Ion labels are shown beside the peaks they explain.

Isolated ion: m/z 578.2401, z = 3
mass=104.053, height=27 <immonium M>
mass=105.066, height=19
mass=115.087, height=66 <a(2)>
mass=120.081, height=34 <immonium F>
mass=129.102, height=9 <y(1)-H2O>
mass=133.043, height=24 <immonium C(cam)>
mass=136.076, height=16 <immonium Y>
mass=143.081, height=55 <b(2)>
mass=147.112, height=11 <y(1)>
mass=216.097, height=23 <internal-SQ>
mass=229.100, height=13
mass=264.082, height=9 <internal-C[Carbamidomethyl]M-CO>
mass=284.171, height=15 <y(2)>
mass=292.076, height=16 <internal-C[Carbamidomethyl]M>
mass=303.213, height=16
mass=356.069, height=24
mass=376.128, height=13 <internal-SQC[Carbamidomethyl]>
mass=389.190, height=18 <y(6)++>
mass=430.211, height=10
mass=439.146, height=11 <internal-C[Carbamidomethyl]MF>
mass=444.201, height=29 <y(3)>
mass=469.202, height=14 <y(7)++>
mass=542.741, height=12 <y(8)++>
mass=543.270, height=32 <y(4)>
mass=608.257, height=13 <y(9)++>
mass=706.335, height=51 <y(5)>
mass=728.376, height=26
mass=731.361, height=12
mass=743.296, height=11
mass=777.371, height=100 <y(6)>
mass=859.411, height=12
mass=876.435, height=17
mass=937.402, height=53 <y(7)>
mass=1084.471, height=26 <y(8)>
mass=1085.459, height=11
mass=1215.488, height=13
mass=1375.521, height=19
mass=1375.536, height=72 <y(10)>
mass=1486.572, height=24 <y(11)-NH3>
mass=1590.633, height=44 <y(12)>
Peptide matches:
* AASQC[Carbamidomethyl]MFC[Carbamidomethyl]AYVC[Carbamidomethyl]HK - 99%
Mods: carbamidomethylation on C5, carbamidomethylation on C8 and carbamidomethylation on C12
Chemical formula: C72H109N21O21S4
Mass error: -0.3 ppm
Cleavages seen: 11 of 13
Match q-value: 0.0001
Protein match: PDZ domain-containing protein 8 (PDZD8, Q8NEN9)
Residues: 865-878
Precursor neutral mass: 1731.698 Da
Residues whose order the peaks leave open: S3-Q4

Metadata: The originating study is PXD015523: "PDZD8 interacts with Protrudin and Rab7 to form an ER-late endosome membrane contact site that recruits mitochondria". Material from Homo sapiens was analysed. Recorded for this sample: strain: HCT116; material: cells; treatment: DSP crosslinking; extract: immunoprecipitation, on-bead tryptic digest. Digestion of the proteins employed trypsin. For these measurements the instrument was Q Exactive Plus. Peaks come from MaxQuant's processed lists, in which most multiply charged fragments are given as 1+.